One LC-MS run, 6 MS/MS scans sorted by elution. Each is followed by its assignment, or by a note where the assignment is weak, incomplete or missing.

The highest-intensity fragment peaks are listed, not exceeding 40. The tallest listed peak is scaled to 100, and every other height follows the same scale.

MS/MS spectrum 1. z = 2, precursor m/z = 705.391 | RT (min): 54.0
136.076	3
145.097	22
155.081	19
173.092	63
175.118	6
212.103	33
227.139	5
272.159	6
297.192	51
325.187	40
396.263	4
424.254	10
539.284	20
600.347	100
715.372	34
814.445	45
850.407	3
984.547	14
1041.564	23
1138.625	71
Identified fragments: 175.118 (y1 +R), 600.347 (y6), 715.372 (y7 +D), 814.445 (y8 +V), 984.547 (y10 +GI), 1041.564 (y11 +G), 1138.625 (y12 +P), 173.092 (b2 +TA), 272.159 (b3 +V), 155.081 (b2-H2O), 145.097 (a2), 212.103 (int PGG), 325.187 (int AVPG), 424.254 (int PGGIV), 539.284 (int PGGIVD)
Possible sequences:
1) TAVPGGIVDPVASAR, 99%
PTMs: none; Share of listed intensity explained: 88%

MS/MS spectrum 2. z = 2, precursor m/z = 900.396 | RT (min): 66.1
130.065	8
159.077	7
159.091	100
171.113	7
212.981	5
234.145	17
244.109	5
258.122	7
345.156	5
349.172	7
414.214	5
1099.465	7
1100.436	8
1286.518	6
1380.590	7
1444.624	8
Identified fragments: 234.145 (y2 +SK), 349.172 (y3 +D), 171.113 (b2 +VA), 414.214 (b4 +WG), 159.077 (int GT), 244.109 (int WG), 258.122 (int AW), 345.156 (int WGT), 159.091 (imm W)
Possible sequences:
1) VAWGTSVDDM[+15.9949]IEMDSK, 60%
2) VAWGTSVDDMIEM[+15.9949]DSK, 30%
The site of the modification is ambiguous.

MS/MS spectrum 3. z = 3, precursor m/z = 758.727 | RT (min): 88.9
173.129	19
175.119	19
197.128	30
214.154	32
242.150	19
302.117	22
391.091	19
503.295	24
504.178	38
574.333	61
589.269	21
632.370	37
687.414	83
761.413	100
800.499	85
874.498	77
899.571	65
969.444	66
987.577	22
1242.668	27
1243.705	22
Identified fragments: 175.119 (y1 +R), 632.370 (y6), 761.413 (y7 +E), 874.498 (y8 +L), 987.577 (y9 +L), 242.150 (b2 +QL), 969.444 (b8-NH3), 214.154 (a2), 302.117 (int M[+15.9949]PG)
Possible sequences:
1) QLLFEHAM[+15.9949]PGM[+15.9949]LLETVSGIR, 90%
PTMs: oxidation on M8 and oxidation on M11; Share of listed intensity explained: 44%
Apparently also in the isolation window: LC[+57.0215]DDLVIIAGGTIR (2+), giving 503.295 (y5), 504.178 (b4), 574.333 (y6), 687.414 (y7), 800.499 (y8), 899.571 (y9)

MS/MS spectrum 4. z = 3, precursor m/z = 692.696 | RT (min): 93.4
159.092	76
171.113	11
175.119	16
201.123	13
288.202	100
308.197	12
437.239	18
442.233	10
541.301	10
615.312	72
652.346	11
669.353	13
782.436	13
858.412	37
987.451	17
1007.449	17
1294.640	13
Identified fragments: 175.119 (y1 +R), 288.202 (y2 +L), 615.312 (y5 +PDD), 858.412 (y7 +GW), 987.451 (y8 +E), 1294.640 (y11 +PPL), 171.113 (b2 +LG), 782.436 (b9), 308.197 (int PPL), 437.239 (int PPLE), 442.233 (int PATTA), 541.301 (int PATTAV), 159.092 (imm W)
Possible sequences:
1) LGAPATTAVPPLEGWPDDLR, 90%
PTMs: none; Share of listed intensity explained: 88%

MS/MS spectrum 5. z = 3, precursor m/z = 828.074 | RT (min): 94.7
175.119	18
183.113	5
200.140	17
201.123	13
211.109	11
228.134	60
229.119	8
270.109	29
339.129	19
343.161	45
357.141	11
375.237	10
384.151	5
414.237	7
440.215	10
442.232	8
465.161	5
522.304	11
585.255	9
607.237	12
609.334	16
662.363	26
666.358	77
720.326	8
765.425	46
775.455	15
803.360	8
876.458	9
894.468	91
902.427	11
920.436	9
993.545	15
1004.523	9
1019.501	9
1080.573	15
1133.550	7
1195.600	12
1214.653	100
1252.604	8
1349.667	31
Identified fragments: 175.119 (y1 +R), 375.237 (y3 +SL), 522.304 (y4 +F), 609.334 (y5 +S), 666.358 (y6 +G), 765.425 (y7 +V), 894.468 (y8 +E), 993.545 (y9 +V), 1080.573 (y10 +S), 1195.600 (y11 +D), 1252.604 (y12 +G), 1349.667 (y13 +P), 607.237 (b6), 720.326 (b7 +I), 920.436 (b9 +TV), 1019.501 (b10 +V), 1133.550 (b11 +N), 876.458 (y8-H2O), 803.360 (b8-H2O), 902.427 (b9-H2O), 183.113 (int TV-H2O), 201.123 (int TV), 229.119 (int DI), 270.109 (int PGD), 357.141 (int PGDS), 384.151 (int NPGD), 414.237 (int TVVN), 465.161 (int EGYD), 585.255 (int PGDSVE)
Possible sequences:
1) AAEGYDITVVNPGDSVEVGSFSLR, 99%
PTMs: none; Share of listed intensity explained: 62%
Apparently also in the isolation window: NLDVPLNDIPAAFTR (2+), giving 228.134 (b2), 343.161 (b3), 442.232 (b4), 662.363 (y6), 1004.523 (y9), 1214.653 (y11)

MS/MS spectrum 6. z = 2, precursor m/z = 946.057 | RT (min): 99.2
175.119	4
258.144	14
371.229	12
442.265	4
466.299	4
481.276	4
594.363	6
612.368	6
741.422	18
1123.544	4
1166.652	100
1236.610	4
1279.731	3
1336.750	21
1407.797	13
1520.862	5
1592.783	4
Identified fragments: 175.119 (y1 +R), 741.422 (y7), 1166.652 (y11), 1279.731 (y12 +L), 1336.750 (y13 +G), 1407.797 (y14 +A), 1520.862 (y15 +L), 258.144 (b3 +SVA), 371.229 (b4 +I), 612.368 (b7 +LAG), 466.299 (b5-H2O), 594.363 (b7-H2O)
Possible sequences:
1) SVAILAGLPQTVPGLAVER, 90%
PTMs: none; Share of listed intensity explained: 91%

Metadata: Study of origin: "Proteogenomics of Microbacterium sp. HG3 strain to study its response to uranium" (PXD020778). This sample is of Microbacterium sp. origin. Experimental condition: strain: HG3. Digested with trypsin. Mass spectrometer: Q Exactive HF.